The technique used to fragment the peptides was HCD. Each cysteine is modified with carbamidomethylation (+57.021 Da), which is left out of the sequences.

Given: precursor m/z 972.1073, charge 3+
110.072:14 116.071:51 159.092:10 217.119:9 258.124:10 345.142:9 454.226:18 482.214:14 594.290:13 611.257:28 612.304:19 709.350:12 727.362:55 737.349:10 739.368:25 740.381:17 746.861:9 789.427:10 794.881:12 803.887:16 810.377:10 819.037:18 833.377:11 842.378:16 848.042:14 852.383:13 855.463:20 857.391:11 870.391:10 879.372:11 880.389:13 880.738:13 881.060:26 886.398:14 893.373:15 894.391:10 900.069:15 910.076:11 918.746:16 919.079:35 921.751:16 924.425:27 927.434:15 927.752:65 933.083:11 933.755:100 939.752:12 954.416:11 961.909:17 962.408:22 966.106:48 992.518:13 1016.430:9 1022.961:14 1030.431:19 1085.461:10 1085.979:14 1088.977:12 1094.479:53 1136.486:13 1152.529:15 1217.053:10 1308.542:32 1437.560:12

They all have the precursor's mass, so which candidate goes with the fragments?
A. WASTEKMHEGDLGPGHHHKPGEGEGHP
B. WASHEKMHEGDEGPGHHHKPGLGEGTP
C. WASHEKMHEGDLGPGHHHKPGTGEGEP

B fits best. Matched b and y ions stand at 2 for A, 20 for B and 12 for C.

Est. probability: 98%
Annotation: {"H immonium": 110.07, "y1": 116.07, "W immonium": 159.09, "y2": 217.12, "b2": 258.12, "internal-GEGT": 345.14, "internal-PGLGE": 454.23, "b4": 482.21, "b5": 611.26, "y7-18": 612.30, "y8-18": 709.35, "y8": 727.36, "y15^2": 739.37, "y16-18^2": 794.88, "y16^2": 803.89, "b7-18": 852.38, "y9": 855.46, "y24^3": 857.39, "b7": 870.39, "y25^3": 886.40, "b16^2": 893.37, "y26^3": 910.08, "b17^2": 961.91, "b17^2 isotope": 962.41, "parent-18^3": 966.11, "y10": 992.52, "y20^2": 1022.96, "b18^2": 1030.43, "b19-18^2": 1085.46, "b19-17^2": 1085.98, "b19^2": 1094.48, "b9": 1136.49, "y22^2": 1152.53, "y23^2": 1217.05, "b11": 1308.54}